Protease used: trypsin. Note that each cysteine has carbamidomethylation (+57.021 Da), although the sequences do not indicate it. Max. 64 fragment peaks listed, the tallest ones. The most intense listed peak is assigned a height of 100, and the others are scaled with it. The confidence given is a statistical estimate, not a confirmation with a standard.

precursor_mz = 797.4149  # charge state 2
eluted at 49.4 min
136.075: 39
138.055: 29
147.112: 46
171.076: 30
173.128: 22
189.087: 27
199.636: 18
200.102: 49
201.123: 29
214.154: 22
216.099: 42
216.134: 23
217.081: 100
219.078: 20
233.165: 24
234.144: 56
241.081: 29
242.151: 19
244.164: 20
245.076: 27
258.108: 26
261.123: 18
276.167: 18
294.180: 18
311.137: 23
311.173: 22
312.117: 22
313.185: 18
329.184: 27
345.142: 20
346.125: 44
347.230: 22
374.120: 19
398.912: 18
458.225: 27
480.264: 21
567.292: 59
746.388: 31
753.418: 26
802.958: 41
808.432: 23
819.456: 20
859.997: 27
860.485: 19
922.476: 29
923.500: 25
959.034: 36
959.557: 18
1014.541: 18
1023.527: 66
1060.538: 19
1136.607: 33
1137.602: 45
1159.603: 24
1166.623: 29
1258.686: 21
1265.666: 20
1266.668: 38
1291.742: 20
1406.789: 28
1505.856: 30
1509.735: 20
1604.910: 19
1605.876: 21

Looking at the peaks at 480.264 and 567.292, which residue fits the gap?
The residue matching the gap of 87.028 is serine (S), residue mass 87.032.

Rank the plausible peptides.
LSQEITNGALSWFK [almost certain]

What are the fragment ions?
- y1, 147.112
- a2, 173.128
- b2, 201.123
- int. GAL, 242.151
- y2, 294.180
- b3-H2O, 311.173
- b3, 329.184
- int. SQE, 345.142
- b4, 458.225
- y3, 480.264
- y4, 567.292
- y7, 808.432
- y8, 922.476
- y9, 1023.527
- y10, 1136.607
- y10+i, 1137.602
- y11, 1265.666

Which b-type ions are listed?
b2, b3 and b4.

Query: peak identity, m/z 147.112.
m/z 147.112 represents y1, namely the last residue (K), charge 1+.

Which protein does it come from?
Phosphatidylinositol 4-kinase STT4 (STT4, P37297), residues 1266 to 1279.

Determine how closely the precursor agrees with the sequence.
Using the theoretical m/z of 797.4172, one obtains an error of -2.9 ppm.